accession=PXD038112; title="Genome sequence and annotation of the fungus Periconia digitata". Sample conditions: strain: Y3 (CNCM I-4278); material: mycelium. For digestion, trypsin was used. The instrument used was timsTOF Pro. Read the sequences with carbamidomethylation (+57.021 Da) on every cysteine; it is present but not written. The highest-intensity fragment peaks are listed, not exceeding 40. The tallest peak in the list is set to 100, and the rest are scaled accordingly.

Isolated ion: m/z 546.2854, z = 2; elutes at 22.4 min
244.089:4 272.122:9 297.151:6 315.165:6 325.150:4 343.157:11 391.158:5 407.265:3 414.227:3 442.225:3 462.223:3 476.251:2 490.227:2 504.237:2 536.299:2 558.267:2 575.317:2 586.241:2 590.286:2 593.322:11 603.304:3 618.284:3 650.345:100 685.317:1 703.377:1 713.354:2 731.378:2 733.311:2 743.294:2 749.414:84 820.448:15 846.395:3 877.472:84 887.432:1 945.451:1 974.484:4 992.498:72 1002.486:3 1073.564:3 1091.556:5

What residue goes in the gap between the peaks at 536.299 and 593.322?
Between the peaks lies a gap of 57.023, matching glycine (G), for which the residue mass is 57.021.

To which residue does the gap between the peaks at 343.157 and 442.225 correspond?
Difference 99.068, in line with valine (V) (residue mass 99.068).

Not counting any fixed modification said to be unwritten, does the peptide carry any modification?
No, none.

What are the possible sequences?
1. VDGAVGGEFIK	0.99

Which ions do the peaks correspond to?
244.089 [int(DGA)], 272.122 [b3], 315.165 [a4], 325.150 [b4-H2O], 343.157 [b4], 391.158 [int(GGEF)], 407.265 [y3], 442.225 [b5], 536.299 [y4], 575.317 [y5-H2O], 593.322 [y5], 650.345 [y6], 685.317 [b8], 749.414 [y7], 820.448 [y8], 877.472 [y9], 945.451 [b10], 974.484 [y10-H2O], 992.498 [y10], 1091.556 [precursor]

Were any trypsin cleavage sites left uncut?
No missed cleavages.

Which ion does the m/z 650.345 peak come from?
The peak at m/z 650.345 belongs to y6, i.e. the last 6 residues (GGEFIK), charge 1+.

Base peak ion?
m/z 650.345 = y6; the last 6 residues (GGEFIK), charge 1+.

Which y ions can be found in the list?
y3, y4, y5, y6, y7, y8, y9 and y10.